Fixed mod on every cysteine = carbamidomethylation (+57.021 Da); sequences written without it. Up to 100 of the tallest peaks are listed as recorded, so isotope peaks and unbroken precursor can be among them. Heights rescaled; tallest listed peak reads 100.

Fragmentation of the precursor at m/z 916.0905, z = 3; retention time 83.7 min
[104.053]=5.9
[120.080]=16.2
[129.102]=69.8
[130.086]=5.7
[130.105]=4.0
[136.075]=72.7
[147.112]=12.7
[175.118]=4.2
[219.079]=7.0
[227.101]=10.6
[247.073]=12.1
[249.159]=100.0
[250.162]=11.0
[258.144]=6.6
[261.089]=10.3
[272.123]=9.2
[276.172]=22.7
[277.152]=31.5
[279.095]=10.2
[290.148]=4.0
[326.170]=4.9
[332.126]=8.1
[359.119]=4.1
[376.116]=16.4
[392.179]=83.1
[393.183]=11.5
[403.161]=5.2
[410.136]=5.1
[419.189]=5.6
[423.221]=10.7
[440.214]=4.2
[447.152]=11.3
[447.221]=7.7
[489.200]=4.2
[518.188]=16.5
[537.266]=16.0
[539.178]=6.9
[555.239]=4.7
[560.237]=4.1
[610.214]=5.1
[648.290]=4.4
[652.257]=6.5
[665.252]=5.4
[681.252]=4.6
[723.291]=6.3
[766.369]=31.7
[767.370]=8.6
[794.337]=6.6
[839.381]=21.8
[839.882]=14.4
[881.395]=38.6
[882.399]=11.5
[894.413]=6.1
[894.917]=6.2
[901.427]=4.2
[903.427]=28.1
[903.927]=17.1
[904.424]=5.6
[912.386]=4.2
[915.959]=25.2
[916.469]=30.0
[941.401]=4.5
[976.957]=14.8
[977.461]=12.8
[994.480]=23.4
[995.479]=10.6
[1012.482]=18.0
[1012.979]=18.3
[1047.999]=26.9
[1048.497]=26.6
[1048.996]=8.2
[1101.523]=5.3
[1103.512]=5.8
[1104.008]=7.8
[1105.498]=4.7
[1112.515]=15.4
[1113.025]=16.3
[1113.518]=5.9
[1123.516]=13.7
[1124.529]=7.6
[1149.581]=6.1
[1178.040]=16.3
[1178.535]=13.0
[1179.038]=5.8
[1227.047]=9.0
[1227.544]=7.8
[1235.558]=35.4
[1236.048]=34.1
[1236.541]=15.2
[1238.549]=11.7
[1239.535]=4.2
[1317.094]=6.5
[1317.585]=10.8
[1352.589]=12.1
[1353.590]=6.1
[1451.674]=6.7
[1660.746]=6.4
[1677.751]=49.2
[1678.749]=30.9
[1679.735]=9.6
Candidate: LYDMEAAFKPEVNDELDTQNFEK 0.99
Modifications: none | Formula: C121H180N28O43S | Calculated mass: 2745.2480 Da | Intensity explained: 85% | Cleavages seen: 19 of 22 | Neutral mass: 2745.250 Da | Residues whose order the peaks leave open: P10-E11, T18-Q19, F21-E22
Marked peaks: Imm-M 104.053; Imm-F 120.080; y1-H2O+ 129.102; y1-NH3+ 130.086; y1-H2O+ M+1 130.105; Imm-Y 136.075; y1+ 147.112; internal-DM-CO 219.079; internal-PE 227.101; internal-DM 247.073; a2+ 249.159; a2+ M+1 250.162; y2-H2O+ 258.144; internal-ME 261.089; internal-EAA 272.123; b2+ 277.152; internal-YD 279.095; internal-AAF 290.148; internal-PEV 326.170; internal-MEA 332.126; internal-NDE 359.119; internal-DME 376.116; b3+ 392.179; b3+ M+1 393.183; internal-MEAA 403.161; internal-YDM 410.136; internal-EAAF 419.189; y3+ 423.221; internal-PEVN 440.214; internal-DMEA 447.152; y4+ 537.266; internal-YDME 539.178; internal-PEVND 555.239; b5+ 652.257; b6+ 723.291; y6+ 766.369; y6+ M+1 767.370; b7+ 794.337; y14++ 839.381; y14++ M+1 839.882; y7+ 881.395; y7+ M+1 882.399; y15-H2O++ 894.413; y15-H2O++ M+1 894.917; y15++ 903.427; y15++ M+1 903.927; y15++ M+2 904.424; b8+ 941.401; y16++ 976.957; y16++ M+1 977.461; y8+ 994.480; y8+ M+1 995.479; y17++ 1012.482; y17++ M+1 1012.979; y18++ 1047.999; y18++ M+1 1048.497; y18++ M+2 1048.996; y19-H2O++ 1103.512; y19-H2O++ M+1 1104.008; b19++ 1105.498; y19++ 1112.515; y19++ M+1 1113.025; y19++ M+2 1113.518; y9+ 1123.516; y9+ M+1 1124.529; y20++ 1178.040; y20++ M+1 1178.535; y20++ M+2 1179.038; b21-H2O++ 1227.047; b21-H2O++ M+1 1227.544; y21++ 1235.558; y10+ 1238.549; y22++ 1317.094; y22++ M+1 1317.585; y11+ 1352.589; y11+ M+1 1353.590; y12+ 1451.674; y14+ 1677.751; y14+ M+1 1678.749

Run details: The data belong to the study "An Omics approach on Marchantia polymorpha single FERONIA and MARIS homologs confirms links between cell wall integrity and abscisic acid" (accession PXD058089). The specimen is from Marchantia polymorpha. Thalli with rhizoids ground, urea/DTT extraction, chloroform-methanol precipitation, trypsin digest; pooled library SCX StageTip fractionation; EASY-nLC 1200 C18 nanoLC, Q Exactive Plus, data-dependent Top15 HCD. The sample was digested using trypsin. Precursors were fragmented using HCD; instrument: Q Exactive Plus.